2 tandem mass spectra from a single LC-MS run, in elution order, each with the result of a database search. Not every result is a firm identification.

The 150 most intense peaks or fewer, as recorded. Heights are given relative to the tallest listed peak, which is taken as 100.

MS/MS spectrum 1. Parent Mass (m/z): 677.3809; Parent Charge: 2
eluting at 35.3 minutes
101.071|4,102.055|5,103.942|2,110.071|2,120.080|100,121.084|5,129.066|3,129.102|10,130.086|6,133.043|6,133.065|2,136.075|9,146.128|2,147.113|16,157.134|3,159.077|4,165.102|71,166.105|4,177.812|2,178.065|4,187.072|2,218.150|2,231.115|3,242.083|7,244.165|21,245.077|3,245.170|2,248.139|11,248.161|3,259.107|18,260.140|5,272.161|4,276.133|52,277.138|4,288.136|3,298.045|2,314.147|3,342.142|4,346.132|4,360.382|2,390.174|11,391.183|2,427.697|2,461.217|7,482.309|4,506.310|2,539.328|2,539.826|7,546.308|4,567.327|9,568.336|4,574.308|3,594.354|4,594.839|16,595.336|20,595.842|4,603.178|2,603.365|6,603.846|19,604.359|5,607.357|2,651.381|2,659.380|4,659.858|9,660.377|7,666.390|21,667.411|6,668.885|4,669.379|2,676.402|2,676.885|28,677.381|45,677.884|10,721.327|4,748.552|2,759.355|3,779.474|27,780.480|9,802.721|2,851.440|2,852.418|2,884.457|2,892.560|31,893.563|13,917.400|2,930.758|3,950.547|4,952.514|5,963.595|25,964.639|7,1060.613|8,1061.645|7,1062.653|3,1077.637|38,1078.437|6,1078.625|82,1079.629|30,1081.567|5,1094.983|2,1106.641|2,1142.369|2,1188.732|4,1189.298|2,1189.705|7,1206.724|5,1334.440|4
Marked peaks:
- Q immonium, 101.071
- F immonium, 120.080
- F immonium isotope, 121.084
- y1-H2O, 129.102
- y1-NH3, 130.086
- Y immonium, 136.075
- y1, 147.113
- a2, 248.139
- y2, 248.161
- b2-NH3, 259.107
- b2, 276.133
- b2 isotope, 277.138
- internal-QNA, 314.147
- b3, 390.174
- b4, 461.217
- y8^2+, 482.309
- y9^2+, 539.328
- y9^2+ isotope, 539.826
- a5, 546.308
- y4, 567.327
- b5, 574.308
- y10-H2O^2+, 594.354
- b10-H2O^2+, 594.839
- b10-H2O^2+ isotope, 595.336
- b10-H2O^2+ 2nd isotope, 595.842
- y10^2+, 603.365
- b10^2+, 603.846
- y5, 666.390
- parent^2+, 676.885
- parent^2+ isotope, 677.381
- parent^2+ 2nd isotope, 677.884
- y6, 779.474
- y6 isotope, 780.480
- y7, 892.560
- y7 isotope, 893.563
- y8, 963.595
- y9-NH3, 1060.613
- y9, 1077.637
Shortlist: {"FQNALLVRYTK picked at isotope +1": "90%"}
Molecular formula: C63H101N17O16
Backbone bonds with an ion: 9 of 10
From protein: Albumin (ALB, P02768)
Protein positions: 427-437

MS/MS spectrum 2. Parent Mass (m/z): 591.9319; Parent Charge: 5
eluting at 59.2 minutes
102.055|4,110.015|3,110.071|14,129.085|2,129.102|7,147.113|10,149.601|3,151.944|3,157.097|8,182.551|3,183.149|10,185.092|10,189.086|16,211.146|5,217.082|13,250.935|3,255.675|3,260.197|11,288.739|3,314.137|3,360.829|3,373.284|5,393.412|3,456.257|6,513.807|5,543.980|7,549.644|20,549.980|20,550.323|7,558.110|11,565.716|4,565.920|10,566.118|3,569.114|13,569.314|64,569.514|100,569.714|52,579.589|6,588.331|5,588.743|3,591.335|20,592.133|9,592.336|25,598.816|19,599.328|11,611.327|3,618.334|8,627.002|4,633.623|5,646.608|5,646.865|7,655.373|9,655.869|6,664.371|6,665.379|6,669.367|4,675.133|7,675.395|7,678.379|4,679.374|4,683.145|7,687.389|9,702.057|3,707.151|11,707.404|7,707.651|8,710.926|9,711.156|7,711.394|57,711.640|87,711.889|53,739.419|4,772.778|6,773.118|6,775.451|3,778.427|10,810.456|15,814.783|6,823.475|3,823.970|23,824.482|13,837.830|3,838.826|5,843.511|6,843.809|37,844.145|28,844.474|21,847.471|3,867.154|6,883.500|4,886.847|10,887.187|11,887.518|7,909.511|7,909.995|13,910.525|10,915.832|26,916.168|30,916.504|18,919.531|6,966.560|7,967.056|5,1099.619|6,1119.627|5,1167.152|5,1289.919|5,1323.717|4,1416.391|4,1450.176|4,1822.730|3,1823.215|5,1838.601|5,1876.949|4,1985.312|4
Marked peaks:
- E immonium, 102.055
- H immonium, 110.071
- y1-H2O, 129.102
- y1, 147.113
- a2, 183.149
- b2, 211.146
- y4^2+, 255.675
- y2, 260.197
- internal-PSE, 314.137
- y3, 373.284
- b8^2+, 456.257
- y14^3+, 549.644
- y14^3+ isotope, 549.980
- y25^5+, 569.314
- y25^5+ isotope, 569.514
- y25^5+ 2nd isotope, 569.714
- parent-H2O^5+, 588.331
- b12^2+, 655.373
- b12^2+ isotope, 655.869
- b18^3+, 664.371
- y11^2+, 675.395
- b19^3+, 702.057
- y12^2+, 710.926
- y6, 739.419
- y13^2+, 775.451
- y14^2+, 823.970
- y22^3+, 843.809
- y22^3+ isotope, 844.145
- y22^3+ 2nd isotope, 844.474
- y23^3+, 886.847
- y23^3+ isotope, 887.187
- y23^3+ 2nd isotope, 887.518
- y16^2+, 909.995
- y24^3+, 915.832
- y24^3+ isotope, 916.168
- y24^3+ 2nd isotope, 916.504
Shortlist: {"IPSETLNRILGDPEALRDLLNN[Deamidated]HILK": "55%", "IPSETLNRILGDPEALRDLLN[Deamidated]NHILK": "45%"}
From protein: Transforming growth factor-beta-induced protein ig-h3 (TGFBI, Q15582)
Protein positions: 288-313

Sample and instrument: The origin of the sample is Homo sapiens. Digestion enzyme: trypsin. For these spectra the fragmentation method was HCD.